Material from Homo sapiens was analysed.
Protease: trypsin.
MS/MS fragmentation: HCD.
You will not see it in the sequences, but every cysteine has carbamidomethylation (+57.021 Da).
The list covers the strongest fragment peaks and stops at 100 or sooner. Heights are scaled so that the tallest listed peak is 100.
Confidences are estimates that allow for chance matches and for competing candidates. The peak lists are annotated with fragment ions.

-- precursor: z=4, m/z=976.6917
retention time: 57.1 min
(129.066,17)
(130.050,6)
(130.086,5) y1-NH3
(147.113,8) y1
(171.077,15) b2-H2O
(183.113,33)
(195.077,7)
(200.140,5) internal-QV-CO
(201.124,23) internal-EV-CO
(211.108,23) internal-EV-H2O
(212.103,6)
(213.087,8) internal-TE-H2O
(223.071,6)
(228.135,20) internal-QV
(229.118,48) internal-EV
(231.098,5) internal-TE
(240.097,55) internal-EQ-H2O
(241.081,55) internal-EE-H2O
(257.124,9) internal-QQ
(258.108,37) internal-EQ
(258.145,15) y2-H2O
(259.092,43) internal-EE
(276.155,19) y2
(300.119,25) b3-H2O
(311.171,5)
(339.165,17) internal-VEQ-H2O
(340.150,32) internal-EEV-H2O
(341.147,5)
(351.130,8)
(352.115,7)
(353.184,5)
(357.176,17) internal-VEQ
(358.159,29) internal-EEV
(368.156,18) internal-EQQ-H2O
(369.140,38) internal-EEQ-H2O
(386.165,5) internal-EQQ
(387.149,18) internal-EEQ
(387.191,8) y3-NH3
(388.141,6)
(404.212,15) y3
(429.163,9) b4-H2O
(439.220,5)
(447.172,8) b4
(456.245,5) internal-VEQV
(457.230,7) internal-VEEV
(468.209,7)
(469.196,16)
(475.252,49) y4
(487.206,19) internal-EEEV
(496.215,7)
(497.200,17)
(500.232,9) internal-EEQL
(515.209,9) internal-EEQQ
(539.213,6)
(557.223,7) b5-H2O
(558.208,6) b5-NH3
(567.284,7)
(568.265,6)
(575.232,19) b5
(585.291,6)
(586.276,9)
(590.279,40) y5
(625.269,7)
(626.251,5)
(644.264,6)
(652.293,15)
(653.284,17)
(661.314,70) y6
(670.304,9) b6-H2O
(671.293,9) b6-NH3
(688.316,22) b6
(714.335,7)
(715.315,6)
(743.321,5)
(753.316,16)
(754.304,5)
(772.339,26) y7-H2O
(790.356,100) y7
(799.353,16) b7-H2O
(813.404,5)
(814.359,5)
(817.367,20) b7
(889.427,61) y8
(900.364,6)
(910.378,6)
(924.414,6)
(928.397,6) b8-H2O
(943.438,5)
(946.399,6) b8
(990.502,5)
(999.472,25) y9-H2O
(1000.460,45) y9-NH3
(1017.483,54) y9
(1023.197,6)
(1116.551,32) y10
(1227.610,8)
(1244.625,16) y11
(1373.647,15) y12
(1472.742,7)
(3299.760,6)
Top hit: STEEQLEEQQQQEEEVEEVEVEQVQVEADAQEK with an M+1 precursor [high]
Mods: none | Elemental formula: C159H252N42O72 | Monoisotopic mass: 3901.7349 Da | Protein match: BTB/POZ domain-containing protein KCTD17 (KCTD17, Q8N5Z5) | Location: 205-237 | Protein's organism: Homo sapiens | Precursor neutral mass: 3902.738 Da (M+1 peak)